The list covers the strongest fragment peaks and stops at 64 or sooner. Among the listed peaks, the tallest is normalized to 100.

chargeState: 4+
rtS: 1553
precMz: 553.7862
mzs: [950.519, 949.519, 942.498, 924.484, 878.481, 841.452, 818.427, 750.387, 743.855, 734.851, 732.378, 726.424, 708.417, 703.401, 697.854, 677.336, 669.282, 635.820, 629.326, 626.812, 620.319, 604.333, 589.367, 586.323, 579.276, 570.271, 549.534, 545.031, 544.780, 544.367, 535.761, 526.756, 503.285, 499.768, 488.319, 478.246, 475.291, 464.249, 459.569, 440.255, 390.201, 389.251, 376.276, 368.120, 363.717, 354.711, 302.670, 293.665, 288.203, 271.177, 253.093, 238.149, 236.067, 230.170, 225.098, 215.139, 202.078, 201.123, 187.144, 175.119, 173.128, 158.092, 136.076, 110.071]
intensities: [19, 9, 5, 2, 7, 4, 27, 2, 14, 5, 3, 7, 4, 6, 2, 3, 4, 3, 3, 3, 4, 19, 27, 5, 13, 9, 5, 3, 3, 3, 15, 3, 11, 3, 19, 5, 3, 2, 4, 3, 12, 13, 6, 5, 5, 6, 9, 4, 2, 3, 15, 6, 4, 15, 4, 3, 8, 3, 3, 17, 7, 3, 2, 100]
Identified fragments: {"110.071": "immonium H", "158.092": "y1-NH3+", "173.128": "internal TV-CO", "175.119": "y1+", "187.144": "internal IT-CO", "201.123": "internal TV", "215.139": "internal IT", "225.098": "internal DH-CO", "230.170": "cleaved tag", "253.093": "internal DH", "271.177": "y2-NH3+", "288.203": "y2+", "354.711": "y6-H2O++", "363.717": "y6++", "368.120": "internal DHD", "389.251": "y3+", "390.201": "b1+", "475.291": "a2+", "478.246": "b6++", "488.319": "y4+", "503.285": "b2+", "526.756": "b7-H2O++", "535.761": "b7++", "549.534": "precursor-NH3++++", "570.271": "b8-H2O++", "579.276": "b8++", "586.323": "b3-H2O+", "589.367": "y5+", "604.333": "b3+", "620.319": "y11-H2O++", "626.812": "b9-H2O++", "629.326": "y11++", "635.820": "b9++", "677.336": "b10-H2O++", "697.854": "y12++", "703.401": "b4+", "708.417": "y6-H2O+", "726.424": "y6+", "734.851": "b11-H2O++", "743.855": "b11++", "818.427": "b5+", "841.452": "y7+", "924.484": "y8-H2O+", "942.498": "y8+"}
Best candidate: [TMT6plex]-C[Carbamidomethyl]ITVDHDSLTDHTVTIR, probability 99%
Modifications: a TMT 6/10/11-plex tag on the N-terminus and carbamidomethylation on C1; Chemical formula: C90[13C]4H155N26[15N]O32S; Monoisotopic mass: 2211.1157 Da; Precursor error: +0.0 ppm; Share of listed intensity explained: 81%; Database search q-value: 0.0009; Protein match: Glycine--tRNA ligase (glyQS, A0A1Z3W6S5); Precursor neutral mass: 2211.116 Da; Termini: one end was not made by the enzyme

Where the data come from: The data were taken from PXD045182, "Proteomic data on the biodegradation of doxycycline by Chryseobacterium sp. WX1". The sample was prepared from Chryseobacterium sp. P567. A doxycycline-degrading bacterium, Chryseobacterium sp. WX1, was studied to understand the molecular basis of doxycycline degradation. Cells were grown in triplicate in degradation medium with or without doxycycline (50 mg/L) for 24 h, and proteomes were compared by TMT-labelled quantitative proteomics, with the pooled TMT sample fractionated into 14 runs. Experimental condition: strain: WX1; material: cells; time: 24 h; medium: doxycycline degradation medium. The sample was digested using trypsin. Tandem mass spectra were obtained on Orbitrap Exploris 480 by means of HCD fragmentation.